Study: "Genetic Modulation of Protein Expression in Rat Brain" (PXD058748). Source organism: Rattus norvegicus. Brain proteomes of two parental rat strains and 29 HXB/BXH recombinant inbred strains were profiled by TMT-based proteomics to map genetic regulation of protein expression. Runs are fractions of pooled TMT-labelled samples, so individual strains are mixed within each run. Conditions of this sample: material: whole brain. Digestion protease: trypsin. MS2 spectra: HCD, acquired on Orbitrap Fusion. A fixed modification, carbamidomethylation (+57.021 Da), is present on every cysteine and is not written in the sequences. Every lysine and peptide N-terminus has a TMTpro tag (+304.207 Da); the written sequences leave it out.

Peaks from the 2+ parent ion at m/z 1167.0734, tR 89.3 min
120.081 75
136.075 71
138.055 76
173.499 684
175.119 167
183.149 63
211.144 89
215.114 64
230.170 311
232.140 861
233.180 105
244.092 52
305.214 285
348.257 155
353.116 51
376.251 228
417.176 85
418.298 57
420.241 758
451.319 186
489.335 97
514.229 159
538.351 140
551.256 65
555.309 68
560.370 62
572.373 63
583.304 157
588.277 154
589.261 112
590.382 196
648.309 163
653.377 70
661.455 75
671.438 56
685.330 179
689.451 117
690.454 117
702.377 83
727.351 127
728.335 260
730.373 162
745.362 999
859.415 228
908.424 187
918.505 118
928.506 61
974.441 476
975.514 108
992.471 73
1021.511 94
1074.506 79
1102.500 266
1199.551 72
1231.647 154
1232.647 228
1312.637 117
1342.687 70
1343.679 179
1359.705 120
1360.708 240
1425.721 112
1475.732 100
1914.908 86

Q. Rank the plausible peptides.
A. DYFEDQPLLYPPGFDGR (prob. 99%)

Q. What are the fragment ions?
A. 745.36 [y7] | 232.14 [y2] | 420.24 [b1] | 974.44 [b5] | 305.21 [intact tag] | 1102.50 [b6] | 728.34 [y7-17] | 1232.65 [y11 isotope] | 859.42 [b4] | 908.42 [y8] | 175.12 [y1] | 648.31 [y6] | 730.37 [b3] | 514.23 [int(PPGFD)] | 583.30 [b2] | 1231.65 [y11] | 727.35 [y7-18] | 1359.71 [y12] | 1312.64 [b8] | 1425.72 [b9] | 1021.51 [y9] | 211.14 [int(PL)] | 417.18 [int(PGFD)] | 702.38 [a3] | 1074.51 [a6] | 120.08 [imm(F)] | 1199.55 [b7] | 136.08 [imm(Y)] | 1342.69 [y12-17] | 555.31 [a2] | 551.26 [y5] | 215.11 [y2-17] | 183.15 [int(PL-28)] | 244.09 [int(DQ)]

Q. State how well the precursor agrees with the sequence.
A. Calc. m/z 1167.0741, error -0.6 ppm.

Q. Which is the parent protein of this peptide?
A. Probable tRNA(His) guanylyltransferase (Thg1l, Q5M965), residues 143 to 159 (not unique: other genes encoding it, 1).